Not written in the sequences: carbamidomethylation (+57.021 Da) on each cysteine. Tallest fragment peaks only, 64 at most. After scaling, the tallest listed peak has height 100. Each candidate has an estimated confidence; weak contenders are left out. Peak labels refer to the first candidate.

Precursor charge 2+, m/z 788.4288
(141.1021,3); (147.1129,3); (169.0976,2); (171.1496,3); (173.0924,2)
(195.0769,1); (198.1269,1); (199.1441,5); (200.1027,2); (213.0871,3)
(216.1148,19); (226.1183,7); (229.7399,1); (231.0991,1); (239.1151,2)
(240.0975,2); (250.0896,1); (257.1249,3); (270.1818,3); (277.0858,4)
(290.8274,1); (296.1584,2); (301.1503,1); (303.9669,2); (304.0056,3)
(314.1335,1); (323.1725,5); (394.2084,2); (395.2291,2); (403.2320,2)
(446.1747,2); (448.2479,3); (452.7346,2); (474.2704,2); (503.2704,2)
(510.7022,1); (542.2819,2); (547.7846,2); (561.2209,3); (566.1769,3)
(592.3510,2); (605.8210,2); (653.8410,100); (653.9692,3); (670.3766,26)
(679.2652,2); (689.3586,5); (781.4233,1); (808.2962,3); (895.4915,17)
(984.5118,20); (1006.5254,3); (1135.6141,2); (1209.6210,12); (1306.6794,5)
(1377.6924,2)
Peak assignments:
- 141.1021: internal AP-CO
- 147.1129: y1
- 169.0976: internal AP
- 171.1496: a2
- 199.1441: b2
- 200.1027: internal AAG
- 226.1183: internal PQ
- 257.1249: internal AGQ
- 270.1818: b3
- 323.1725: internal PPQ
- 394.2084: internal APPQ
- 403.2320: y4
- 474.2704: y5
- 547.7846: y12-H2O²⁺
- 592.3510: b6
- 653.8410: y14²⁺
- 689.3586: y15²⁺
- 984.5118: y11
- 1209.6210: y13
- 1306.6794: y14
Matches: {"VVAPPQPEAAAAAAGQK": 0.90}
PTMs: none
Monoisotopic mass: 1574.8417 Da
Mass error: +0.9 ppm
Cleavages seen: 7 of 16
Residues whose order the peaks leave open: P5-Q6, P7-A12, A14-Q16

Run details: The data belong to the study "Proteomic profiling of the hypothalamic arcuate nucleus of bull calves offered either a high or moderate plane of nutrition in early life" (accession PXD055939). The sample was sourced from Bos taurus. Recorded for this sample: material: hypothalamic arcuate nucleus. Proteolysis: trypsin. Run on Q Exactive HF, fragmented with HCD.